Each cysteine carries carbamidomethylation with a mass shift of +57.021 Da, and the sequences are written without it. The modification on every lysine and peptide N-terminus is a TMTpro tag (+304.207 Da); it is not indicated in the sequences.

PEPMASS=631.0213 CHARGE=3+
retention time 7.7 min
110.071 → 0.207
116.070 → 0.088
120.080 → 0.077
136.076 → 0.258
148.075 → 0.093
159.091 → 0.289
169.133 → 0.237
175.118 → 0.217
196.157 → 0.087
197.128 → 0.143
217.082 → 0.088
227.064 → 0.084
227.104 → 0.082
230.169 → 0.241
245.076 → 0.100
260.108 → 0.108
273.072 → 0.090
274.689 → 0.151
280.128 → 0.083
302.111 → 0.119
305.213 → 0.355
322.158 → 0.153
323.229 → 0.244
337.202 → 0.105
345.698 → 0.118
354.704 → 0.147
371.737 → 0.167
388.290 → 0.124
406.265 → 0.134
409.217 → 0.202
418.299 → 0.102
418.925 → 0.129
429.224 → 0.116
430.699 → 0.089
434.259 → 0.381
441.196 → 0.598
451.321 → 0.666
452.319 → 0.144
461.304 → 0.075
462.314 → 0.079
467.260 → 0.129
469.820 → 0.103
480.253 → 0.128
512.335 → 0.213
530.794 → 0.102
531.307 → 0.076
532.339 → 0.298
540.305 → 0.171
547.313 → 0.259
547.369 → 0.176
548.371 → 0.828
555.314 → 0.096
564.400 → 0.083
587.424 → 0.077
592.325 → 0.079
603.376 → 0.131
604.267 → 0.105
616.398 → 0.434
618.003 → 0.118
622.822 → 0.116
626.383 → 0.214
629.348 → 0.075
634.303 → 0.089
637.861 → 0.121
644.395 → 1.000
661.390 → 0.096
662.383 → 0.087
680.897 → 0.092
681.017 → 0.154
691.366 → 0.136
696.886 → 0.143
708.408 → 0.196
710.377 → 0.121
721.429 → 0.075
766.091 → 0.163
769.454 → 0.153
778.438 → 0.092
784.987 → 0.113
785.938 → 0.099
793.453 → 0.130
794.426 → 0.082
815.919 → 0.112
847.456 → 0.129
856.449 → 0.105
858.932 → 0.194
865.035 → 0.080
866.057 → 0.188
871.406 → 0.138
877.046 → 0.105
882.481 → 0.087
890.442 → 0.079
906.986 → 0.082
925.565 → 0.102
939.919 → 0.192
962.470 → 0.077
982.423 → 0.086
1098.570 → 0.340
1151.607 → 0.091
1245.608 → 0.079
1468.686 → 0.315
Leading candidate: EPLPVEDVCPK, 99%
Modifications: only the fixed ones
Calculated mass: 1890.0418 Da
Mass error: +0.2 ppm
Matched intensity: 32%
Backbone bonds with an ion: 6 of 10
Species: Homo sapiens
Residues the ladder does not order: P4-V8
Assigned peaks:
m/z 451.321: y1
m/z 548.371: y2
m/z 274.689: y2^2
m/z 708.408: y3
m/z 354.704: y3^2
m/z 434.259: b1
m/z 531.307: b2
m/z 644.395: b3
m/z 691.366: y3-NH3
m/z 626.383: b3-H2O
m/z 406.265: a1
m/z 616.398: a3
m/z 441.196: int(PVED)
m/z 305.213: whole tag

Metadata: The origin of the sample is Homo sapiens. Recorded for this sample: run type: fraction series; material: spinal cord tissue; extract: high-pH reversed-phase peptide fraction; fraction: 62. The peptides come from proteins digested with trypsin. Fragmentation: HCD; instrument: Orbitrap Astral.